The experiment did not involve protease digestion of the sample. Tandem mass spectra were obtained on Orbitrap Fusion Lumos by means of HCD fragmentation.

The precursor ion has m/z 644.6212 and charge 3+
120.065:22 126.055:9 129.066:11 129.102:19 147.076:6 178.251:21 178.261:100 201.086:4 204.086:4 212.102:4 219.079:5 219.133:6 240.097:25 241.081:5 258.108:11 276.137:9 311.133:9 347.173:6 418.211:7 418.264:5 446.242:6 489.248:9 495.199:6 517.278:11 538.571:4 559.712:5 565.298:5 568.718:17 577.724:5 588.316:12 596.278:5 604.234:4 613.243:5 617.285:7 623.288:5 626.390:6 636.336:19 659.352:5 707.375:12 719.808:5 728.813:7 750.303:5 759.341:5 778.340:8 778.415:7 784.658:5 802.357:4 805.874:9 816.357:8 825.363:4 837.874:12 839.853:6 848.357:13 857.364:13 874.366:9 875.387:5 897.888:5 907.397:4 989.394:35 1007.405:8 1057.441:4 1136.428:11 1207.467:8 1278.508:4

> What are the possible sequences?
EQAERYDDM[Oxidation]ASAMKAVT (98%)

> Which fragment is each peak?
989.394 [b8-H2O+]; 240.097 [b2-H2O+]; 120.065 [y1+]; 568.718 [b9-H2O++]; 848.357 [b15-H2O++]; 857.364 [b15++]; 837.874 [y15++]; 707.375 [y7+]; 258.108 [b2+]; 1136.428 [b9-H2O+]; 805.874 [y15-CH4SO++]; 311.133 [b3-H2O+]; 874.366 [b7-H2O+]; 1207.467 [b10-H2O+]; 1007.405 [b8+]; 778.415 [y8+]; 418.211 [int. SAMK]; 495.199 [b8-H2O++]; 219.133 [y2+]; 418.264 [y4+]; 623.288 [prec-CH4SO+++]; 897.888 [b16-H2O++]; 613.243 [b10++]; 219.079 [int. M[Oxidation]A]; 596.278 [b5-H2O+]; 759.341 [b6-H2O+]; 241.081 [b2-NH3+]; 577.724 [b9++]; 802.357 [y14++]; 201.086 [int. AE]; 604.234 [b10-H2O++]

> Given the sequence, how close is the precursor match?
Theoretical m/z = 644.6206, thus error = +0.9 ppm.